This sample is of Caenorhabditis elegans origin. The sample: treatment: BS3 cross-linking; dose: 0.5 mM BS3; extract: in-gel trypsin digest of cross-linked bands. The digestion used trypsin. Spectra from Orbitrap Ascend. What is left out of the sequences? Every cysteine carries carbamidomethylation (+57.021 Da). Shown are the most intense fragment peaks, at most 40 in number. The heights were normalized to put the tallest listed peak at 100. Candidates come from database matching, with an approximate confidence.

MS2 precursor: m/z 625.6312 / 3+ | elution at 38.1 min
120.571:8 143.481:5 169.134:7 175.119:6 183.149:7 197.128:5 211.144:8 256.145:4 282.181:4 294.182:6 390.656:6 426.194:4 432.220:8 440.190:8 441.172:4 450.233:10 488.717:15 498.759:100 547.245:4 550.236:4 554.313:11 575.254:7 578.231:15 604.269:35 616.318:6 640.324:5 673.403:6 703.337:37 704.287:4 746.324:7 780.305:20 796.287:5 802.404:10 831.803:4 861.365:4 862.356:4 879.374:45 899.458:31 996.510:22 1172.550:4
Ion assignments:
- y1+, 175.119
- y3+, 432.220
- y4+, 547.245
- y5+, 604.269
- y6+, 703.337
- y7+, 802.404
- y8+, 899.458
- y8++, 450.233
- y9+, 996.510
- y9++, 498.759
- b6+, 780.305
- b6++, 390.656
- b7+, 879.374
- b7++, 440.190
- b8++, 488.717
- b10+, 1172.550
- b7-H2O+, 861.365
- int. VP-CO, 169.134
- int. VP, 197.128
- int. VPP, 294.182
Peptide: [Acetyl]-NDNAHWVPPVVGDQER
Confidence: tentative